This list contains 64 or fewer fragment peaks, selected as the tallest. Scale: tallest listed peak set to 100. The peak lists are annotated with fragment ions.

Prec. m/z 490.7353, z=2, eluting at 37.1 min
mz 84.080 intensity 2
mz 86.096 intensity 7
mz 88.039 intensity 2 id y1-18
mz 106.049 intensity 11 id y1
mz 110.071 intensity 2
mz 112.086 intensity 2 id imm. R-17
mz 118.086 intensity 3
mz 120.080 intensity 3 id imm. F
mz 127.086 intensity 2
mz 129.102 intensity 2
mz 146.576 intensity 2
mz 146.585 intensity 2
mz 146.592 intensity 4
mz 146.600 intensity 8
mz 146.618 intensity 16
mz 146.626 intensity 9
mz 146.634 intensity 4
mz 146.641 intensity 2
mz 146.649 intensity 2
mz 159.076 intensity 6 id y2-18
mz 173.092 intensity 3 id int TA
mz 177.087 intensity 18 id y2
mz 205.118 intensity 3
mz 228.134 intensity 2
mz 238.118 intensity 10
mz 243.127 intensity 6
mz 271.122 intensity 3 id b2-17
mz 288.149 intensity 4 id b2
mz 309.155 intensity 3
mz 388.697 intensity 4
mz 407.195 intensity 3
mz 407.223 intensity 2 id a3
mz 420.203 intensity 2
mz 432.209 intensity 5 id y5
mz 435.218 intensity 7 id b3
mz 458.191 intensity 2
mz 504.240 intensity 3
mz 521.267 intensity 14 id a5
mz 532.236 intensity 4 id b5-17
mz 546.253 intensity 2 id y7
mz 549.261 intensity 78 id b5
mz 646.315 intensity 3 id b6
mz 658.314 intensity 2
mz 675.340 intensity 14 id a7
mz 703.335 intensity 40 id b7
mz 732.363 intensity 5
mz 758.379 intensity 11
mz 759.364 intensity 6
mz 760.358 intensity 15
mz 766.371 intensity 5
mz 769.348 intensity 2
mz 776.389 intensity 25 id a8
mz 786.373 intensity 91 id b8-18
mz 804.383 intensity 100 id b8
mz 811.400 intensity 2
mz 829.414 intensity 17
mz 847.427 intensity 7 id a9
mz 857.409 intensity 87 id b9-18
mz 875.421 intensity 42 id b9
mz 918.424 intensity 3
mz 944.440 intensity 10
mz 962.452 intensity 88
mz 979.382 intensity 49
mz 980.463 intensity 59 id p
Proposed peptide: RMFGGPGTAS
Confidence in the match: almost certain
Elemental formula: C41H65N13O13S
Monoisotopic mass: 979.4546 Da
Backbone bonds with an ion: 7 of 9
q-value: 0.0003
Protein: Vimentin (VIM, P08670)
Observed mass: 979.456 Da

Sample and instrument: The sample derives from Homo sapiens. Sample conditions: run type: fraction series; strain: SK-N-MC expressing HLA-A*02:01; material: cells; health: Ewing sarcoma; treatment: untreated; extract: HLA class I peptides (bb7.2 immunoprecipitation); fraction: 3. Note that the peptides were measured with no protease digestion. MS used: Orbitrap Fusion.